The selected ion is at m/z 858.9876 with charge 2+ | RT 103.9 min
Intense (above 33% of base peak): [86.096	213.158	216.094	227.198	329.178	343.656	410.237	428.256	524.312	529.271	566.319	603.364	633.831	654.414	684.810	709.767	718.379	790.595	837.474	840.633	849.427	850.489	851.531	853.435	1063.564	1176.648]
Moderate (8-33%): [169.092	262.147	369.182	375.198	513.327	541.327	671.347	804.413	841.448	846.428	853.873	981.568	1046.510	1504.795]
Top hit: IVSQLLTLMDGLK[Carbamyl]SR (0.90)
Elemental formula: C74H133N21O23S; Error: +0.1 ppm; Matched intensity: 56%; Cleavages seen: 8 of 14; Measured neutral mass: 1715.961 Da; Order not shown by the fragments: I1-V2, S3-Q4, T7-L8, G11-K13, S14-R15
Assigned peaks:
262.147,y2
603.364,y5
718.379,y6
849.427,y7
1063.564,y9
1176.648,y10
1504.795,y13
213.158,b2
428.256,b4
541.327,b5
654.414,b6
1046.510,y9-NH3
410.237,b4-H2O
524.312,b5-NH3
851.531,b8-NH3
981.568,b9-H2O
850.489,prec-NH3(2+)
329.178,int SQL
86.096,Imm-L/I

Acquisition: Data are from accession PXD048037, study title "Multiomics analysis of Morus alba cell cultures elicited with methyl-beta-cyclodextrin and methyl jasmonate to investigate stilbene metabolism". The specimen is from Morus alba. Experimental condition: material: suspension culture cells; extract: total protein, phenol extraction, tryptic digest. Proteins were subjected to digestion with trypsin. Acquisition details: instrument 6550 iFunnel Q-TOF LC/MS, fragmentation CID.